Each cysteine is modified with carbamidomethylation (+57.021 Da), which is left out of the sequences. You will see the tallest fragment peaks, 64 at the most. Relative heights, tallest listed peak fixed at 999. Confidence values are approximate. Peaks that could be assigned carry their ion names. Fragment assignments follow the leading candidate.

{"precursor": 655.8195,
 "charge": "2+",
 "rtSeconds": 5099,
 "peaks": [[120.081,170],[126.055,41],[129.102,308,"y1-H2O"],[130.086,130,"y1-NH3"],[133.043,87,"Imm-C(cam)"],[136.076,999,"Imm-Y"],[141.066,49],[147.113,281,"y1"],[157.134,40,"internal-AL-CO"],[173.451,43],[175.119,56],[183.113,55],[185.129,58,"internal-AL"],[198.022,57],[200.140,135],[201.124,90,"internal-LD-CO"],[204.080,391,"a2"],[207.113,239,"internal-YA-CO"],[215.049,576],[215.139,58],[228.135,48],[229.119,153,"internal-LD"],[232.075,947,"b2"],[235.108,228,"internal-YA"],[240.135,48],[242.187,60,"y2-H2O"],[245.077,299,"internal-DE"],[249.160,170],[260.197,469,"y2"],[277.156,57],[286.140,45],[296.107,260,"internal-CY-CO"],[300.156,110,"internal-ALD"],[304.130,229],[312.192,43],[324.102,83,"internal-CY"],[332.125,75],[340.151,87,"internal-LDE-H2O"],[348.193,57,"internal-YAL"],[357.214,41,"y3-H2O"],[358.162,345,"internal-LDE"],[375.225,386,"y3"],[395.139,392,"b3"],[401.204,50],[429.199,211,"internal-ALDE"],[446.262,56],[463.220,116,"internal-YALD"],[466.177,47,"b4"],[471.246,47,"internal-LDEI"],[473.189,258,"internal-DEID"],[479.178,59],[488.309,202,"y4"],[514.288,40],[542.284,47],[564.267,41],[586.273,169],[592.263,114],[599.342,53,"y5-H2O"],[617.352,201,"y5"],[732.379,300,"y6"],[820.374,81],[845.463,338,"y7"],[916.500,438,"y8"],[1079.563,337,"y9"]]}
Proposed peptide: ACYALDEIDLK
Reliability: 0.99
Close rivals: nothing close
Mods: only the fixed ones
Formula: C57H91N13O20S
Monoisotopic mass: 1309.6224 Da
Matched intensity: 78%
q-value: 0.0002
Residues whose order the peaks leave open: A1-C2

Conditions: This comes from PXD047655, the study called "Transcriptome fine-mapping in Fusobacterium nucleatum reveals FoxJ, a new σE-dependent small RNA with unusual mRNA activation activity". The sample was sourced from Fusobacterium nucleatum subsp. nucleatum ATCC 23726. Sample details: strain: ATCC 23726; material: cells; genome: NZ_CP028109.1. Proteins were proteolysed with trypsin. Spectra from Orbitrap Fusion, fragmentation method HCD.